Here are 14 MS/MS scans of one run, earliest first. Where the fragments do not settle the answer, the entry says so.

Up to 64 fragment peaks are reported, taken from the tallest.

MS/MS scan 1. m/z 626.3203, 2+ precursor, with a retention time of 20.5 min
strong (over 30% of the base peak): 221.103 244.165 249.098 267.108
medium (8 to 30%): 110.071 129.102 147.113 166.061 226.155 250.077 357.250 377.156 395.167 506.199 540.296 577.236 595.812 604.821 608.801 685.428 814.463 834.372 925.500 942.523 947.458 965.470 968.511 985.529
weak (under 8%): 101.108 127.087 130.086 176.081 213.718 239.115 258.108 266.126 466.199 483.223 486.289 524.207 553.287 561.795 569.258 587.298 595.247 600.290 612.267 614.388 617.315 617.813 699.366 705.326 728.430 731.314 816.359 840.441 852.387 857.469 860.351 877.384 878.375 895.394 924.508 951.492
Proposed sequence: (+43.01)-FLC(+57.02)SSKEIPK (probable)
Calculated mass: 1250.6329 Da
Bonds covered: 5 of 9
Peak identities:
244.165  y2+
129.102  y1-H2O+
226.155  y2-H2O+
147.113  y1+
357.250  y3+
486.289  y4+
895.394  b7+
617.813  parent-NH3++
614.388  y5+
878.375  b7-NH3+
130.086  y1-NH3+
877.384  b7-H2O+
617.315  parent-H2O++
101.108  imm(K)

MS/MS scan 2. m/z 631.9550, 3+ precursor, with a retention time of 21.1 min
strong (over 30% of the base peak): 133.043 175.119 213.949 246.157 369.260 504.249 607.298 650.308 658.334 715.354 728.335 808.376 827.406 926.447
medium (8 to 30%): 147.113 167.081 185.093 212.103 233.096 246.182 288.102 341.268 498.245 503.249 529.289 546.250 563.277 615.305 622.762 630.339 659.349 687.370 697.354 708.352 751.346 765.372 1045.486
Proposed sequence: RVIC(+57.02)EGPNC(+57.02)GTSGC(+57.02)K(+43.01)R (probable)
Calculated mass: 1892.8404 Da
Bonds covered: 10 of 15
Peak identities:
715.354  b6+
369.260  b3+
175.119  y1+
808.376  y7+
658.334  b5+
133.043  imm(C(cam))
926.447  b8+
650.308  y5+
751.346  y6+
529.289  b4+
563.277  y4+
630.339  a5+
212.103  int. PN
546.250  y4-NH3+
697.354  b6-H2O+
341.268  a3+

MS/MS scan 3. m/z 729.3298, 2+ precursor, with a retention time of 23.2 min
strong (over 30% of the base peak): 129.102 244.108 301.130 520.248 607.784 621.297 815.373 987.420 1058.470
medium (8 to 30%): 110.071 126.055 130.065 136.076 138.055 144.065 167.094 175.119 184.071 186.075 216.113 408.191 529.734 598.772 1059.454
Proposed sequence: GWGVAGDH(+57.02)TSGGGSR (favoured)
Peak identities:
1058.470  y11+
301.130  b3+
987.420  y10+
815.373  y8+
244.108  b2+
621.297  y7+
520.248  y6+
607.784  y13++
529.734  y11++
216.113  a2+
598.772  y13-H2O++
175.119  y1+
408.191  y8++
110.071  imm(H)

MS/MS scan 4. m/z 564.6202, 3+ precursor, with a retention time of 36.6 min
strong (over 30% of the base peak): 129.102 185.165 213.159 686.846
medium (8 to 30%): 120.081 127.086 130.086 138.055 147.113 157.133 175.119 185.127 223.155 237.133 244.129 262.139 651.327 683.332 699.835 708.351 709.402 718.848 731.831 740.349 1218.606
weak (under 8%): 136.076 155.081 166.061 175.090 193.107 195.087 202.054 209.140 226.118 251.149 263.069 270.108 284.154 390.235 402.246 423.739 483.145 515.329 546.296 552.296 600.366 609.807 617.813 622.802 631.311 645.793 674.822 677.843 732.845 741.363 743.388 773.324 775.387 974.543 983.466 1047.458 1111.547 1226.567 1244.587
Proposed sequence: no reliable match

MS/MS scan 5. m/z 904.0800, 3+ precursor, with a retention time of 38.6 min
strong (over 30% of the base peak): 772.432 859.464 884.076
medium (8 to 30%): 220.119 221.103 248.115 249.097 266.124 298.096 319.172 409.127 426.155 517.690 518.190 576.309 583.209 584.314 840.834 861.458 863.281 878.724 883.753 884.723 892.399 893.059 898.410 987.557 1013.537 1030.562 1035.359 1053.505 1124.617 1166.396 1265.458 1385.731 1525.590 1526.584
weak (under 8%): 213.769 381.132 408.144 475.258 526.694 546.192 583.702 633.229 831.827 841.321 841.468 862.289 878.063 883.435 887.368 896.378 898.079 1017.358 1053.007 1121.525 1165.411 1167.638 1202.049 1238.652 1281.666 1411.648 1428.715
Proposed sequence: QHC(+57.02)HSDDTAMVFNHK(+43.01)SPVTGVGSR (probable)
Calculated mass: 2709.2136 Da
Bonds covered: 11 of 23
Peak identities:
859.464  y9+
772.432  y8+
249.097  b2-NH3+
248.115  b2-H2O+
1030.562  y10+
898.410  parent-NH3+++
1166.396  b10-NH3+
840.834  b14++
576.309  y6+
1526.584  b13-NH3+
266.124  b2+
409.127  b3-NH3+
1013.537  y10-NH3+
517.690  b9-H2O++
1265.458  b11-NH3+
863.281  b7-NH3+
319.172  y3+
1035.359  b9-NH3+
583.209  b10-H2O++
298.096  int. HC(+57.02)
584.314  y11++
1525.590  b13-H2O+
426.155  b3+
408.144  b3-H2O+
1165.411  b10-H2O+
475.258  y5+
1281.666  y12+
862.289  b7-H2O+
831.827  b14-H2O++
583.702  b10-NH3++
546.192  b4-NH3+
898.079  parent-H2O+++
526.694  b9++

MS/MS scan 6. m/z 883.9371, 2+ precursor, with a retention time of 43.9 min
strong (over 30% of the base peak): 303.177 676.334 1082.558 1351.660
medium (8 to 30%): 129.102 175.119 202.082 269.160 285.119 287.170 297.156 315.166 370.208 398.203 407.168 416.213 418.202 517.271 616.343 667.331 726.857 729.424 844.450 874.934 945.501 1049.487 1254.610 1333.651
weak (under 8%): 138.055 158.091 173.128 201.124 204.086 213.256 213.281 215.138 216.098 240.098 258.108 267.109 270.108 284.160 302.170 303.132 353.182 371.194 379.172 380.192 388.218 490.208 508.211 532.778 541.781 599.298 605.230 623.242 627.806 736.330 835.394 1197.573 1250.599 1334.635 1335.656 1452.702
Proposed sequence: no confident match

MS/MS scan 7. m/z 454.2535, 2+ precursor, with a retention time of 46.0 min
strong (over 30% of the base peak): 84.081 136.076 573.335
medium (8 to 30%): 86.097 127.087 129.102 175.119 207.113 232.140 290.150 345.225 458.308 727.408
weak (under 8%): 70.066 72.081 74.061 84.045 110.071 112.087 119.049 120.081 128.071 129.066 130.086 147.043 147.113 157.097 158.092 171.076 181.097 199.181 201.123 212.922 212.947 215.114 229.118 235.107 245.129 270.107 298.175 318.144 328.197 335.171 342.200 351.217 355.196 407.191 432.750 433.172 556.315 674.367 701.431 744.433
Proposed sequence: YK(+43.01)DLLGR (uncertain); (+43.01)-YKDLLGR (outside chance)
Peak identities, assuming the first:
136.076  imm(Y)
573.335  y5+
458.308  y4+
86.097  imm(L/I)
727.408  y6-NH3+
232.140  y2+
345.225  y3+
175.119  y1+
433.172  b3-NH3+
318.144  b2-NH3+
229.118  int. DL
328.197  y3-NH3+
215.114  y2-NH3+
335.171  b2+
158.092  y1-NH3+
744.433  y6+
342.200  int. DLL
201.123  int. DL-CO
112.087  imm(R-NH3)

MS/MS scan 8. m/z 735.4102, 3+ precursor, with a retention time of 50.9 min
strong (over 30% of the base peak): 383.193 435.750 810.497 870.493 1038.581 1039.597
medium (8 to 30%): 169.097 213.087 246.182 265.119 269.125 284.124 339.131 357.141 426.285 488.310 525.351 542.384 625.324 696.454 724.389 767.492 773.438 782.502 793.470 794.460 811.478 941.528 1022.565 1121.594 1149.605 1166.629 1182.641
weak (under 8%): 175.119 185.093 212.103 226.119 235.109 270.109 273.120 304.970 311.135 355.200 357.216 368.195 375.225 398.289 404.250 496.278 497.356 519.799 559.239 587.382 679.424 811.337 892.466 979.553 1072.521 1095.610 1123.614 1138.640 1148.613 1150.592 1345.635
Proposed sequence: GRVIVK(+43.01)NPDGSPAPGEVIEVK (probable)
Calculated mass: 2203.1961 Da
Bonds covered: 13 of 20
Peak identities:
870.493  y8+
1038.581  y10+
810.497  b7+
435.750  y8++
383.193  int. PGEV
525.351  b5+
793.470  b7-NH3+
213.087  int. PD
284.124  int. PGE
169.097  int. PA
625.324  int. PGEVIE
773.438  y7+
246.182  y2+
696.454  b6+
426.285  b4+
1182.641  y12+
1022.565  b9+
941.528  y9+
1149.605  b11-NH3+
782.502  a7+
1166.629  b11+
357.141  int. PDGS
488.310  y4+
496.278  int. PGEVI
497.356  a5+
1138.640  a11+
270.109  int. PDG
226.119  int. APG
185.093  int. SP
1148.613  b11-H2O+
375.225  y3+
587.382  y5+
357.216  y3-H2O+
212.103  int. NP
398.289  a4+
519.799  y10++
679.424  b6-NH3+

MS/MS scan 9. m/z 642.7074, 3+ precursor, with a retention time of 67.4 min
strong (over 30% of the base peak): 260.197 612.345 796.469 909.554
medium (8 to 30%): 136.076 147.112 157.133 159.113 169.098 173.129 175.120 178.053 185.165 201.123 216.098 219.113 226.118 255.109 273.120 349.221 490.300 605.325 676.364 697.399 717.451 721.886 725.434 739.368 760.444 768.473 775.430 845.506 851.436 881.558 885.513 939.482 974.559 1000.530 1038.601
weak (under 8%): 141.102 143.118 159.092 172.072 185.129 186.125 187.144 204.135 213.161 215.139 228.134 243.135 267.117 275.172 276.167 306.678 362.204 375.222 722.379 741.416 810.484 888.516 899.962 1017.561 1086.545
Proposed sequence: unassigned

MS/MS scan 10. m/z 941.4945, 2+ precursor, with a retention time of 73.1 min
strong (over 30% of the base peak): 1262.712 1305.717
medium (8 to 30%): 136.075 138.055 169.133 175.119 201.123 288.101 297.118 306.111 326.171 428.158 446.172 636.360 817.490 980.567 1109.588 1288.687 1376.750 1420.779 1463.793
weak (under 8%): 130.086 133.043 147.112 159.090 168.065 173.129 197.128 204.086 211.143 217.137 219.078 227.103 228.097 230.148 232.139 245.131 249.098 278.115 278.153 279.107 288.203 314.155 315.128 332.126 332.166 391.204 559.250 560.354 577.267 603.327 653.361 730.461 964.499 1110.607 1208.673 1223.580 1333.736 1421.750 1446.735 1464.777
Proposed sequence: SSMLSAPVEYSGITK(+43.01)LR (probable)
Calculated mass: 1880.9666 Da
Bonds covered: 12 of 16
Peak identities:
1305.717  y11+
288.101  b3-H2O+
175.119  y1+
980.567  y8+
136.075  imm(Y)
1463.793  y13+
1288.687  y11-NH3+
1376.750  y12+
306.111  b3+
1109.588  y9+
201.123  int. LS
817.490  y7+
326.171  int. PVE
169.133  int. PV-CO
197.128  int. PV
560.354  y4+
1208.673  y10+
653.361  y11++
245.131  int. ML
1446.735  y13-NH3+
730.461  y6+
173.129  int. LS-CO
288.203  y2+
577.267  b6+
217.137  int. ML-CO
314.155  int. SML-H2O
559.250  b6-H2O+
278.115  a3+
332.166  int. SML

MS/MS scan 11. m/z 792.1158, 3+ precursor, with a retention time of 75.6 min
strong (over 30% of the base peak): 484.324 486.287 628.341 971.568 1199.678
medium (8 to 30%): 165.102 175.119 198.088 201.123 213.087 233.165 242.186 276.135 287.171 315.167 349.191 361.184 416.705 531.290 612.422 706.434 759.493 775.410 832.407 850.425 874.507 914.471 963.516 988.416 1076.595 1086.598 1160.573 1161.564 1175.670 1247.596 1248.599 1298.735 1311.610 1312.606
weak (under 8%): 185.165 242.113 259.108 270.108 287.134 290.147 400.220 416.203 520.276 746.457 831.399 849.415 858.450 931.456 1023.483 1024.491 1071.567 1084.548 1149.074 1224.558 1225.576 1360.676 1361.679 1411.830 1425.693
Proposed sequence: ITALKNALIC(+57.02)TVLASAGQQRSR selected as M+3 (outside chance); SIHARHPDLGGTVLLLRC(+57.02)LSR selected as M+3 (outside chance)
Peak identities, assuming the first:
628.341  y12-H2O++
1199.678  b11+
175.119  y1+
706.434  b13++
1298.735  b12+
914.471  y17-NH3++
1411.830  b13+

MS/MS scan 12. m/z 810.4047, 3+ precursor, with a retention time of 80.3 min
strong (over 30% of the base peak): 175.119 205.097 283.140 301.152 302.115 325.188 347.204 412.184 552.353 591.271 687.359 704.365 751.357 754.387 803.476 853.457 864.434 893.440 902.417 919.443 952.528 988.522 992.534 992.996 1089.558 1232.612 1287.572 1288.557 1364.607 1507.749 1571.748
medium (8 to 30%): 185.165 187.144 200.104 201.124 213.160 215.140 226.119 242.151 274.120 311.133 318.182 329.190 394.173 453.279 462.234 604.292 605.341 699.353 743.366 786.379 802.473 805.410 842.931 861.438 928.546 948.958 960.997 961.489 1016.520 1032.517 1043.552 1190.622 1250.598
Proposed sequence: DWVKPGAVVIDC(+57.02)GINTIED(+14.02)ASR (favoured); DWVKPGAVVIDC(+57.02)GINTIEDASR(+14.02) (outside chance)
Peak identities, assuming the first:
919.443  y8+
175.119  y1+
853.457  b8+
704.365  y6+
302.115  b2+
325.188  int. PGAV
1364.607  y12+
754.387  b7+
952.528  b9+
893.440  y17-H2O++
1089.558  y10+
591.271  y5+
902.417  y8-NH3+
805.410  y7+
226.119  int. PGA
1032.517  y9+
699.353  b13++
462.234  y4+
274.120  a2+

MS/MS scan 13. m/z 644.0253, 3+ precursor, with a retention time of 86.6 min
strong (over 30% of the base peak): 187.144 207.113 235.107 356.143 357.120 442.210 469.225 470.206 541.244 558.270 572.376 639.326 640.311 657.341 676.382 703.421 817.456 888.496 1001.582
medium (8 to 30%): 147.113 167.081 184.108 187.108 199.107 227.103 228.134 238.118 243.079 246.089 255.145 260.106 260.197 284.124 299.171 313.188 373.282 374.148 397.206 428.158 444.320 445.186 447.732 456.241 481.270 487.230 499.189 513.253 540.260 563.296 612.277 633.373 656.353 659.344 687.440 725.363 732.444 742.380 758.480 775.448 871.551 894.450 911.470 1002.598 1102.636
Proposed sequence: unassigned

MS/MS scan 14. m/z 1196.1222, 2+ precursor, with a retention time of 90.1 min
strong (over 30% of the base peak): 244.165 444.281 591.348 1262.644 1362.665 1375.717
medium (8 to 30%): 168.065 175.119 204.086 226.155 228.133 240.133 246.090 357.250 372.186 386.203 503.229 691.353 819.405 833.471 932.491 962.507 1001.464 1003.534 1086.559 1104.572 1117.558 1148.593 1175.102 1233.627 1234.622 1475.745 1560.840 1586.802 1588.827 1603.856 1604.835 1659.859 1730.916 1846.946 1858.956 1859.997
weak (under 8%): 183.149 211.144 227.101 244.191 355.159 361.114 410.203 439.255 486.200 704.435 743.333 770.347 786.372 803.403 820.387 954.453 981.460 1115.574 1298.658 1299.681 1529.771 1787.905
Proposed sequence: DVK(+43.01)FAQALIEETALQGSQLMR (probable)
Calculated mass: 2390.2264 Da
Bonds covered: 14 of 20
Peak identities:
1362.665  y12+
1588.827  y14+
1475.745  y13+
386.203  b3+
1659.859  y15+
691.353  y6+
819.405  y7+
1003.534  y9+
1104.572  y10+
1234.622  y11+ iso1
932.491  y8+
175.119  y1+
1233.627  y11+
1086.559  y10-H2O+
1858.956  y17+
786.372  b7-NH3+
803.403  b7+
1787.905  y16+

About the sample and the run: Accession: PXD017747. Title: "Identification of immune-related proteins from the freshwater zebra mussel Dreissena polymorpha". Biological source: Dreissena polymorpha. The study looks for immune proteins of the zebra mussel Dreissena polymorpha by exposing pooled hemolymph ex vivo for 4 h to the protozoan Cryptosporidium parvum or to RNA poly I:C (a virus mimic), against unexposed controls. Hemocytes and plasma were analysed separately by label-free shotgun proteomics, with five replicates per condition and compartment. Proteins were digested with trypsin. MS used: Q Exactive HF.